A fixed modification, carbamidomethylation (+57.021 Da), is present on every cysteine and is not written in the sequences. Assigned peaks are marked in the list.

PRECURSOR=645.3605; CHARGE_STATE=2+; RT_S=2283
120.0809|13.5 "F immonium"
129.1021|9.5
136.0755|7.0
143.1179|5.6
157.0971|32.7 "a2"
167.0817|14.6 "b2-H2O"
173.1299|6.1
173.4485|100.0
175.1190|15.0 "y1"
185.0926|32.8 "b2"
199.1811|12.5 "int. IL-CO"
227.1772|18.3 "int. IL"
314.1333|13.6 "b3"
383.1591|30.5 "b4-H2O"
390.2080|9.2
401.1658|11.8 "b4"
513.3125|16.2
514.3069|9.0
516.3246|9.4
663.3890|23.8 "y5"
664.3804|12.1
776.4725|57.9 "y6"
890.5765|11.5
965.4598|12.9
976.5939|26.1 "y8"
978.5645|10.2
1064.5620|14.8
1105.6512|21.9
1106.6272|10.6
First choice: [Acetyl]-AAESILFEIVR (high)
Modifications: acetylation on the N-terminus | Theoretical neutral mass: 1288.7027 Da | Precursor error: +2.9 ppm | Bond coverage: 6 of 10 | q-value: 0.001 | From protein: Beta-eliminating lyase (tnaA, D5RF17) | Residues: 150-160 | Organism: Fusobacterium nucleatum | Residues whose order the peaks leave open: A1-A2, F7-V10

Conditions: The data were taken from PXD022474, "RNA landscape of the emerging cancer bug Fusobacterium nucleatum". The sample derives from Fusobacterium nucleatum subsp. nucleatum ATCC 23726. Recorded for this sample: strain: ATCC 23726. Digestion enzyme: trypsin. Fragmentation: HCD; instrument: Orbitrap Fusion.